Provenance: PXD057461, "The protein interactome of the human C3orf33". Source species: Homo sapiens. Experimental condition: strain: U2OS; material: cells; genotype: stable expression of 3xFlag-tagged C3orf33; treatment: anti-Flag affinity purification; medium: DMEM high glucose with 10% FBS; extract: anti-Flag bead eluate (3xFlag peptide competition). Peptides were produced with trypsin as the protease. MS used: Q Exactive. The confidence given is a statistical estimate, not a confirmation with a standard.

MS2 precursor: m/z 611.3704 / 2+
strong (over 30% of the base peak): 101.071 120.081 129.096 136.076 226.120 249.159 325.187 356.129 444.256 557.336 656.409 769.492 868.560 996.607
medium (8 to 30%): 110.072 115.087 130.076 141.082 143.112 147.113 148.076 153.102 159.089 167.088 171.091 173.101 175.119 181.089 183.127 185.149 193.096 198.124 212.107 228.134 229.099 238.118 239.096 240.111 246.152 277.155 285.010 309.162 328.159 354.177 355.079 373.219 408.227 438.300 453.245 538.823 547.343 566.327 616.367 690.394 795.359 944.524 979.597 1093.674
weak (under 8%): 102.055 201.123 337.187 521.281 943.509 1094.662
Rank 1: [Carbamidomethyl]-APQVLVLAPTR
Match confidence: leaning
Peak identities:
m/z 101.071: a1
m/z 175.119: y1
m/z 198.124: a2
m/z 226.120: b2
m/z 228.134: int QV
m/z 325.187: int PQV
m/z 354.177: b3
m/z 373.219: y3
m/z 444.256: y4
m/z 453.245: b4
m/z 538.823: y10-17^2
m/z 547.343: y10^2
m/z 557.336: y5
m/z 566.327: b5
m/z 656.409: y6
m/z 769.492: y7
m/z 868.560: y8
m/z 979.597: y9-17
m/z 1093.674: y10